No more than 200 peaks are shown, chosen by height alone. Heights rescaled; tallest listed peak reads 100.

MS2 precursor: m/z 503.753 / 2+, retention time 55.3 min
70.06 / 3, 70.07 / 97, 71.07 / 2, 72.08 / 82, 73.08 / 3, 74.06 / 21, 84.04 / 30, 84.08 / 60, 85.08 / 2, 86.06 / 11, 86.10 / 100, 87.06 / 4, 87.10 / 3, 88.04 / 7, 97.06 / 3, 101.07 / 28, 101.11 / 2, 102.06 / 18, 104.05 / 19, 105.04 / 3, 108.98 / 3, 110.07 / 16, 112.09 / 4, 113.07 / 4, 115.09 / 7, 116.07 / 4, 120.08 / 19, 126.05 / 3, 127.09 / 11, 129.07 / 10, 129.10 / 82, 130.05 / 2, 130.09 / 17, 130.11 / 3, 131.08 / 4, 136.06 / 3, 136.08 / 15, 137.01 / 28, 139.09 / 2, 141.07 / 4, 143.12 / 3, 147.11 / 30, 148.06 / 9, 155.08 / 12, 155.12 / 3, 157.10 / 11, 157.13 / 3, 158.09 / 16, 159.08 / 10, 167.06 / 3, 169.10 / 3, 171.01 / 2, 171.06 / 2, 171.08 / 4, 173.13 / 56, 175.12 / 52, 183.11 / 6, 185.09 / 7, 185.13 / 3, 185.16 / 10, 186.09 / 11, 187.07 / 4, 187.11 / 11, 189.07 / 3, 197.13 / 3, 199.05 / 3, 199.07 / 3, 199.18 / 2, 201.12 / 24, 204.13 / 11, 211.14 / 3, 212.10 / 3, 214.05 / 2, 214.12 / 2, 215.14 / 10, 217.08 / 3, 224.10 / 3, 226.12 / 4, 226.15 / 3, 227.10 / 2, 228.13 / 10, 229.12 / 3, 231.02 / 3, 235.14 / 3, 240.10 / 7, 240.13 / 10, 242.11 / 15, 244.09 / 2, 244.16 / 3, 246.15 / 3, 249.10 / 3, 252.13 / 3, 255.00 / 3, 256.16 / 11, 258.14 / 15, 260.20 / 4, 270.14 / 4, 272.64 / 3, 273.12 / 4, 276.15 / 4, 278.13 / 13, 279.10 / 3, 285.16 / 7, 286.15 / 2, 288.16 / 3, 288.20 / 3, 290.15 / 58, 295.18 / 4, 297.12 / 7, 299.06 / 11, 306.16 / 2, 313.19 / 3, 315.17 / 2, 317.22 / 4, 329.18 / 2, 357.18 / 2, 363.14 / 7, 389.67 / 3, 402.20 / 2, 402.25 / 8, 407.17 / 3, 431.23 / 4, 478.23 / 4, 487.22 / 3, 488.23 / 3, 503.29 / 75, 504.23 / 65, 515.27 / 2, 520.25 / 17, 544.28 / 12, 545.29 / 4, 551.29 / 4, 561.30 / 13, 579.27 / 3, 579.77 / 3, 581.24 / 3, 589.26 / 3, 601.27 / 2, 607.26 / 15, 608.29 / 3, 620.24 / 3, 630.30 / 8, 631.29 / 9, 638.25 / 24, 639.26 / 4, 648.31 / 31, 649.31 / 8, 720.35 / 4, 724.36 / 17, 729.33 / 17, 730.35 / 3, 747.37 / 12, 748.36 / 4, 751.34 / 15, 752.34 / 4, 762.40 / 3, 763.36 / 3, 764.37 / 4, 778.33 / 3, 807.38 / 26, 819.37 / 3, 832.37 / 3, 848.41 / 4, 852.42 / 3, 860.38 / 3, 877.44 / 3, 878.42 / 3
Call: GTTVQLECR
Posterior probability: 0.99
PTMs: none
Theoretical neutral mass: 1005.4913 Da
Share of listed intensity explained: 28%
Assigned peaks: 72.08 [immonium V], 73.08 [immonium V 13C], 74.06 [immonium T], 84.04 [immonium E-H2O], 86.10 [immonium L/I], 87.10 [immonium L/I 13C], 101.07 [immonium Q], 102.06 [immonium E], 112.09 [immonium R-NH3], 131.08 [a_2], 141.07 [b_2-H2O], 158.09 [y_1-NH3], 159.08 [b_2], 175.12 [y_1], 242.11 [b_3-H2O], 278.13 [y_2], 329.18 [int. TVQ], 407.17 [y_3], 520.25 [y_4], 630.30 [y_5-H2O], 631.29 [y_5-NH3], 648.31 [y_5], 649.31 [y_5 13C], 730.35 [y_6-NH3], 747.37 [y_6], 832.37 [b_8], 848.41 [y_7]

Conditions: Species listed for the study: Macaca mulatta and Rattus norvegicus. Experimental condition: material: dorsolateral prefrontal cortex; time: 19.5 years of age; age group: aged, low tau phosphorylation; extract: heat-stable fraction, total lysate (unenriched). The enzyme used for digestion was trypsin. Instrument | Q Exactive.